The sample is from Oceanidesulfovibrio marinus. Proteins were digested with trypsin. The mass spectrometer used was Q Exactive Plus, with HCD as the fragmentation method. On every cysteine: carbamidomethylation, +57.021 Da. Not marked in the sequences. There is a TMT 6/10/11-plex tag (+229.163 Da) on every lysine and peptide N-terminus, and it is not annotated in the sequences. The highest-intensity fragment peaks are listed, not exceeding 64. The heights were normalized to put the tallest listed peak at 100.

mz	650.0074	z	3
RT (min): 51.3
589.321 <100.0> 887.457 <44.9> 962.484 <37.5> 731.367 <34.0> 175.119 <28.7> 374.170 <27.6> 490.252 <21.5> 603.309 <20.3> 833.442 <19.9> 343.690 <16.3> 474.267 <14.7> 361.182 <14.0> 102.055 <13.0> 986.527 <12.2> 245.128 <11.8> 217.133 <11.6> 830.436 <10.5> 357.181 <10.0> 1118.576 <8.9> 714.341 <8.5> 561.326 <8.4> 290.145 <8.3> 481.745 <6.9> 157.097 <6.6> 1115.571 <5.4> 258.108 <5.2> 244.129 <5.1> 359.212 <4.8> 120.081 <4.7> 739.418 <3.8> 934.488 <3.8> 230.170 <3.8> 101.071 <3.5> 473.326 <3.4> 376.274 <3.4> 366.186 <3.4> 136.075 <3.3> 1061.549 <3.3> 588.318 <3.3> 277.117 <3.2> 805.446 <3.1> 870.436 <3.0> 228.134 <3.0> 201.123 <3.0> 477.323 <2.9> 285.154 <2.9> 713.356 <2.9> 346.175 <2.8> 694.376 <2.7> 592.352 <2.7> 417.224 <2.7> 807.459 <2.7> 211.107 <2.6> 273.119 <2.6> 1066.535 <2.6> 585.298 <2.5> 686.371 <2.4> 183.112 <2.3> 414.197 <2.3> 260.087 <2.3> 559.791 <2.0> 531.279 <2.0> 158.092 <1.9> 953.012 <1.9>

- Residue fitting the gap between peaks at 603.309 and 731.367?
  With a residue mass of 128.059, glutamine (Q) matches the gap of 128.058.

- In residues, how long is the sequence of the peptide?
  15 residues long.

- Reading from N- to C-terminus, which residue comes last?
  Arginine, symbol R.

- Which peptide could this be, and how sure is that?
  #1 EMVPFEVGVQELADR 99%

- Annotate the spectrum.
  Q immonium = 101.071; E immonium = 102.055; F immonium = 120.081; VG internal = 157.097; y1-NH3 = 158.092; y1 = 175.119; PF-CO internal = 217.133; VQ internal = 228.134; whole tag = 230.170; PF internal = 245.128; QE internal = 258.108; y2-NH3 = 273.119; FE internal = 277.117; GVQ internal = 285.154; y2 = 290.145; y6-H2O²⁺ = 357.181; b1 = 359.212; y3 = 361.182; y6²⁺ = 366.186; PFE internal = 374.170; GVQE internal = 414.197; y4 = 474.267; b2 = 490.252; a3 = 561.326; y5-H2O = 585.298; b3 = 589.321; y5 = 603.309; b4 = 686.371; y6-H2O = 713.356; y6-NH3 = 714.341; y6 = 731.367; a5 = 805.446; y7 = 830.436; b5 = 833.442; y8-NH3 = 870.436; y8 = 887.457; a6 = 934.488; b6 = 962.484; y9 = 986.527; b7 = 1061.549; y10 = 1115.571; b8 = 1118.576